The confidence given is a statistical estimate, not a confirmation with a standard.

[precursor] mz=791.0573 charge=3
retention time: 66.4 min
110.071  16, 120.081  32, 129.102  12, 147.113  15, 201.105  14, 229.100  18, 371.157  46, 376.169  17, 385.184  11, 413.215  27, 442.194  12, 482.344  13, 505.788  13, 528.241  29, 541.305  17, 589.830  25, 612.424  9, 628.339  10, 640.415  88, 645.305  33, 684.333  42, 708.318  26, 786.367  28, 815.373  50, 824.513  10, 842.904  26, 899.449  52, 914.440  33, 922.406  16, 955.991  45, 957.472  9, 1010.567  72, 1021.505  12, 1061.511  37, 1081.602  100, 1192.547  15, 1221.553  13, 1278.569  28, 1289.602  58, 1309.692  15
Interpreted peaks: imm(H) (110.07), y1-H2O (129.10), y1 (147.11), y13²⁺ (708.32), y15²⁺ (786.37), y16²⁺ (842.90), y17²⁺ (899.45), y8 (922.41), y18²⁺ (955.99), y19²⁺ (1021.51), y11 (1221.55), y12 (1278.57)
Top hit: AGSNMLLIGVHGPTTPCEEVSMK
ID confidence: strong, 90%
Competing matches: none in contention
Intensity explained: 25%
Cleavages seen: 10 of 22
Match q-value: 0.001
Residues whose order the peaks leave open: A1-N4, G9-V10, P13-T15, P16-M22

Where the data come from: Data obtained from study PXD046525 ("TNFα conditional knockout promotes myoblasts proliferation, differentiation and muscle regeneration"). Sampled organism(s): Mus musculus. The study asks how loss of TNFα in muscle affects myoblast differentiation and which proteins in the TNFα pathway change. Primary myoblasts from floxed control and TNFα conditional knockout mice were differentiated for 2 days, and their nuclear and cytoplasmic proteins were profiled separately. Nuclear/cytoplasmic protein kit extraction, sonication, acetone precipitation, trypsin digestion, DTT/IAA; nanoLC (EASY-nLC 1200, 25 cm C18, 90 min gradient) on Orbitrap Exploris 480 with FAIMS (-45/-65 V), DDA top-25 HCD. The sample: material: primary myoblasts; genotype: floxed control (Tnf flox); time: 2 days differentiation; extract: nuclear protein fraction. Protease used: trypsin. Fragmentation: HCD; instrument: Orbitrap Exploris 480.